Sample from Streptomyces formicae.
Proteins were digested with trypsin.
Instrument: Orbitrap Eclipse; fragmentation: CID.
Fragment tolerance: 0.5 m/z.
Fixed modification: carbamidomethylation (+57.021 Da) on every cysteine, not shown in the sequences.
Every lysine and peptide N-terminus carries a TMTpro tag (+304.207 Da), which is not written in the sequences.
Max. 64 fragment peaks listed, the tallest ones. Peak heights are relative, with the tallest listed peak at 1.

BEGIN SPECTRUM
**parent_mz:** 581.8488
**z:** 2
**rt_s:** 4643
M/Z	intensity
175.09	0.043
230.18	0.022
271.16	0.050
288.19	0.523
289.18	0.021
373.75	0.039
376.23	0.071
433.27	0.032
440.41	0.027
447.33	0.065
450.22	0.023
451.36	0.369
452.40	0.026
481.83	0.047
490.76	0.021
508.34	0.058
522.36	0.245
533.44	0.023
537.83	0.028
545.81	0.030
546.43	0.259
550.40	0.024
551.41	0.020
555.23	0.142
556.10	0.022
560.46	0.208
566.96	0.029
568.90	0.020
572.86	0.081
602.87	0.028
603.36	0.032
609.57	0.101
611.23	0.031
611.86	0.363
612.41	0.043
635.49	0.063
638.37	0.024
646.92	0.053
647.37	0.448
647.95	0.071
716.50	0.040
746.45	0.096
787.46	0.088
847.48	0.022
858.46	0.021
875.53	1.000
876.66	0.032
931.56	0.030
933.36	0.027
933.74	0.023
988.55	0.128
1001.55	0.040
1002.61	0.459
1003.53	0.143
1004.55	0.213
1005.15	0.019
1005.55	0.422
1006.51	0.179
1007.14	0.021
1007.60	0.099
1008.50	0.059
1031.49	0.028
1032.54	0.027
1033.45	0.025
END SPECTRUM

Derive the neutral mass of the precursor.
Computed: 1161.683 Da. Method: (m/z − 1.00728) × 2.

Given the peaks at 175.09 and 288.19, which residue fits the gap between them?
Measured gap 113.10 versus residue mass 113.08: a match to leucine or isoleucine (L/I).

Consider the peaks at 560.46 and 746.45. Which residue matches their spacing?
Here the gap is 185.99, a match for tryptophan (W) with its residue mass of 186.08.

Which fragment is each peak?
ion	m/z
y1	175.09
y2	288.19
y4	603.36
y5	716.50
y6	787.46
b1	376.23
b2	447.33
b3	560.46
b4	746.45
b5	875.53
b6	988.55
y2-17	271.16
a5	847.48
p-18^2	572.86
b5+i	876.66

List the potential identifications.
AAIWELR (prob. 98%)

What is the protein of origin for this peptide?
Putative integral membrane protein (KY5_3728c, A0A291QB64), residues 341 to 347.

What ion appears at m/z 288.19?
m/z 288.19 is labelled y2, which refers to the last 2 residues (LR), charge 1+.

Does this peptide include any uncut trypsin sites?
The peptide contains none.